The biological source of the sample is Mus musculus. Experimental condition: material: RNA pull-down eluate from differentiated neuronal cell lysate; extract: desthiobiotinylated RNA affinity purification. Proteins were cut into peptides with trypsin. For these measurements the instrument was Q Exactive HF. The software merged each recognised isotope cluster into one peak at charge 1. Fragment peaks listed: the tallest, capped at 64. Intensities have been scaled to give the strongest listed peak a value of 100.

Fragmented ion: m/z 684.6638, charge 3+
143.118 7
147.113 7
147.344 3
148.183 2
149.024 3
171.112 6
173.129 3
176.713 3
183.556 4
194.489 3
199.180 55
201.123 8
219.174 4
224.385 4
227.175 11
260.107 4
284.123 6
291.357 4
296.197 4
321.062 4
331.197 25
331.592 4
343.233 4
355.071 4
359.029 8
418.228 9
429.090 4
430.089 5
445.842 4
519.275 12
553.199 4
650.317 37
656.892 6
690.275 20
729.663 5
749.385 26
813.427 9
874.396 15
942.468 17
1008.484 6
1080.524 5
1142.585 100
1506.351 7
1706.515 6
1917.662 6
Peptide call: VAPADGFSDLAMQVMTSPSK (prob. 90%)
Mods: none | Chemical formula: C88H142N22O30S2 | Monoisotopic mass: 2050.9704 Da | Precursor error: -0.4 ppm | Bond coverage: 8 of 19 | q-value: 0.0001 | Protein: Golgi apparatus protein 1 (Glg1, Q61543) | Location: 1121-1140 | Taxon: Mus musculus | Residues the ladder does not order: V1-A2, P3-A11, M12-Q13, P18-S19
Peak annotations: 650.317 [y6+], 749.385 [y7+], 331.197 [y3+], 519.275 [y5+], 418.228 [y4+], 143.118 [a2+], 147.113 [y1+], 171.112 [b2+], 1008.484 [y9+], 284.123 [int(PAD)]